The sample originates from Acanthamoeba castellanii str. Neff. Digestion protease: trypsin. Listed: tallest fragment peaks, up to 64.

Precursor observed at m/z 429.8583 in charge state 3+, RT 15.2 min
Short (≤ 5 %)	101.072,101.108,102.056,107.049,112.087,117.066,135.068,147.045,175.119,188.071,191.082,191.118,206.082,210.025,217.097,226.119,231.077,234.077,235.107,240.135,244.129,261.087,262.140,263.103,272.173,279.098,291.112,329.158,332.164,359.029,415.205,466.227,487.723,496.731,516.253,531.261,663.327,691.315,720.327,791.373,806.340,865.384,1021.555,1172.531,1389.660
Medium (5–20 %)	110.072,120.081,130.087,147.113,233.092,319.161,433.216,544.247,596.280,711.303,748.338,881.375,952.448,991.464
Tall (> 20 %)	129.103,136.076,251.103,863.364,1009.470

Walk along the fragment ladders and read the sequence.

The precursor's neutral mass is 1286.553 Da, given m/z 429.8583 and charge 3+.

The y series is read from the C-terminus and starts from water plus a proton (19.018):
y1 147.113: +128.095 = K
y2 262.140: +115.027 = D
y3 319.161: +57.021 = G
y4 466.227: +147.066 = F
y 952.448: +486.221 = an unread stretch
y 1009.470: +57.022 = G
y 1172.531: +163.061 = Y
Taking the last y ion from MH+ leaves 115.03 = D

What the steps support is DYG[gap 486.221]FGDK; they leave the rest open.

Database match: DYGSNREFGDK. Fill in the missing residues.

SNRE accounts for the 486.221 gap (calc. 486.219).
Total: 1286.553 Da calculated, 1286.553 Da from the precursor.

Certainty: firm
Ions assigned: imm(K) (101.108), imm(E) (102.056), imm(R-NH3) (112.087), imm(F) (120.081), y1-H2O (129.103), y1-NH3 (130.087), imm(Y) (136.076), y1 (147.113), y2-H2O (244.129), a2 (251.103), b2-H2O (261.087), y2 (262.140), b2 (279.098), y3 (319.161), internal GSNR (415.205), y7 2+ (433.216), y4 (466.227), y8 (952.448), y9-H2O (991.464), y9 (1009.470), y10 (1172.531)